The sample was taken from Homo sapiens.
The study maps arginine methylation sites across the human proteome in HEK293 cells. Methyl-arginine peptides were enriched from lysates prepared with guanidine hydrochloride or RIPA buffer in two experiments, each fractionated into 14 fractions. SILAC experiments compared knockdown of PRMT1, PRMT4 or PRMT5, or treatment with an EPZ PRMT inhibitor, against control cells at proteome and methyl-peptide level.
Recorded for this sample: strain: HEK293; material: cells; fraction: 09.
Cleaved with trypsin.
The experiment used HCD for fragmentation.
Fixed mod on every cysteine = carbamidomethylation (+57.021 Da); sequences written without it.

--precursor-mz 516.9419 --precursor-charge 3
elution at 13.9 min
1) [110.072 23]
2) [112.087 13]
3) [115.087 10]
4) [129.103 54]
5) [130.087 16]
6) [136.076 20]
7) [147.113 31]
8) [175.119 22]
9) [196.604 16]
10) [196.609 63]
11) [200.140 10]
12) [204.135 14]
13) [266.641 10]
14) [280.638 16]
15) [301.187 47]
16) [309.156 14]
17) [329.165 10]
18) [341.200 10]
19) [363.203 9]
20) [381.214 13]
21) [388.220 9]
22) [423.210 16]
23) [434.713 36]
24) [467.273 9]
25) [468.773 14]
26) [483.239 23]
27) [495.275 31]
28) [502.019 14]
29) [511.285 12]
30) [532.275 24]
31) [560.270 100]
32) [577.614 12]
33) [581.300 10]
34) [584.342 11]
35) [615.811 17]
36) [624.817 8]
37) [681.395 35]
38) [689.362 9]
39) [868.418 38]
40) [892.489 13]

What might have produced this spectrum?
RHEHPPNPPVSPGK
P(correct): 99%

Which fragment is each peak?
110.07 imm H, 112.09 imm R-17, 129.10 y1-18, 130.09 y1-17, 147.11 y1, 204.14 y2, 280.64 b4^2, 301.19 y3, 309.16 PPN internal, 329.17 b5^2, 341.20 y7^2, 381.21 PPVS internal, 388.22 y4, 423.21 b3, 434.71 b7^2, 483.24 b8^2, 495.28 y10^2, 532.28 a4, 560.27 b4, 581.30 b10^2, 584.34 y6, 615.81 b11-18^2, 624.82 b11^2, 681.40 y7, 868.42 b7, 892.49 y9

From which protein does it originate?
Activating transcription factor 7-interacting protein 1 (ATF7IP, Q6VMQ6), residues 663 to 676.

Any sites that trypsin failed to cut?
1, namely after R1.

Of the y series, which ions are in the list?
y1, y2, y3, y4, y6, y7, y9 and y10.